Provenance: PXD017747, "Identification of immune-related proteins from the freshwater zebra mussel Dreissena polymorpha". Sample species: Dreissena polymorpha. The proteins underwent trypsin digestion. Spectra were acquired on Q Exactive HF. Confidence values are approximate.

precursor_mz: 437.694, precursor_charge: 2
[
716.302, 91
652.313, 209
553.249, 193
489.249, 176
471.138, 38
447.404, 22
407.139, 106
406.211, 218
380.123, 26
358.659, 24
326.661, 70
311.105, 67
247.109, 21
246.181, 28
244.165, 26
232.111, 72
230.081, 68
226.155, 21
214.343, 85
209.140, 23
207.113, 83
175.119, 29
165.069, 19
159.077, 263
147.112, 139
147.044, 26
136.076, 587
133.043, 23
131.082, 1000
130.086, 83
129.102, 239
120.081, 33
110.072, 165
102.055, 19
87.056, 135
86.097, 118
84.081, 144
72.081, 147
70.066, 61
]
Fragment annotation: imm(V) = 72.081; imm(K-NH3) = 84.081; y1-H2O = 129.102; y1-NH3 = 130.086; a2 = 131.082; imm(C(cam)) = 133.043; imm(Y) = 136.076; y1 = 147.112; b2 = 159.077; y2 = 246.181; YM(+15.99) internal = 311.105; y5-CH4SO++ = 326.661; y5++ = 358.659; y3 = 406.211; M(+15.99)C(+57.02)V internal = 407.139; YM(+15.99)C(+57.02) internal = 471.138; y4-CH4SO = 489.249; y4 = 553.249; y5-CH4SO = 652.313; y5 = 716.302
Putative peptide: SAYM(+15.99)C(+57.02)VK, probability 99%
Mods: oxidation on M4 and carbamidomethylation on C5; Elemental formula: C36H59N9O12S2; Share of listed intensity explained: 79%; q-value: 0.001; Source protein: Alpha-2-macroglobulin (DPMN_107739, A0A9D4K7I7); Order not fixed by the main ion series: S1-A2